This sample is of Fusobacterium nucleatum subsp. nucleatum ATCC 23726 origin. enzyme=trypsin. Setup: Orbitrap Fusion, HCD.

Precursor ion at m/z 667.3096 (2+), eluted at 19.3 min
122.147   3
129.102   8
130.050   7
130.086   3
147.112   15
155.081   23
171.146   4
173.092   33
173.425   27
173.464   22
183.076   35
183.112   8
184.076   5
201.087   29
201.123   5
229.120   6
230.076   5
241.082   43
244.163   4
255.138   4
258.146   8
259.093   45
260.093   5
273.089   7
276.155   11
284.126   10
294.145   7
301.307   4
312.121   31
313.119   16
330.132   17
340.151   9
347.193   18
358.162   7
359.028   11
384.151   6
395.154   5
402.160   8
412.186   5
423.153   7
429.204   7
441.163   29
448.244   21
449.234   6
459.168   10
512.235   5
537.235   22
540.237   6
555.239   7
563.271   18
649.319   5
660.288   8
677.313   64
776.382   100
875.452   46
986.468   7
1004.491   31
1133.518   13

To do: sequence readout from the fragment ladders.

Precursor m/z 667.3096 at 2+ works out to 1332.605 Da neutral mass.

The y series goes from the C-terminus, and its starting value is water plus a proton (19.018):
y1 147.112: +128.094 = K
y2 276.155: +129.043 = E
y3 347.193: +71.038 = A
y4 448.244: +101.051 = T
y5 563.271: +115.027 = D
y6 677.313: +114.042 = N
y7 776.382: +99.069 = V
y8 875.452: +99.070 = V
y9 1004.491: +129.039 = E
y10 1133.518: +129.027 = E
Whole peptide (MH+) minus the last y ion: 200.09 = a gap, perhaps A + E

b-ion ladder, read starting at the N-terminus, from a single proton (1.007):
b2 201.087: +200.080 = a gap, perhaps A + E
b3 330.132: +129.045 = E
b4 459.168: +129.036 = E

The steps fix [200.080]EEVVNDTAEK, where a mass stands for residues that they leave open.

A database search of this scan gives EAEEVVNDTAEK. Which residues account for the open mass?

200.080 Da is EA, whose residues add up to 200.080.
Whole peptide: calculated 1332.605 Da, measured 1332.605.

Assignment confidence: almost certain, 99%
Labelled peaks:
776.38: y7
677.31: y6
875.45: y8
259.09: internal EE
241.08: internal EE-H2O
183.08: b2-H2O
173.09: a2
312.12: b3-H2O
1004.49: y9
201.09: b2
441.16: b4-H2O
448.24: y4
563.27: y5
347.19: y3
330.13: b3
147.11: y1
1133.52: y10
276.16: y2
459.17: b4
340.15: internal EEV-H2O
660.29: y6-NH3
258.15: y2-H2O
402.16: internal NDTA
129.10: y1-H2O
986.47: y9-H2O
358.16: internal EEV
540.24: b5-H2O
229.12: internal EV
201.12: internal EV-CO
230.08: internal ND
130.09: y1-NH3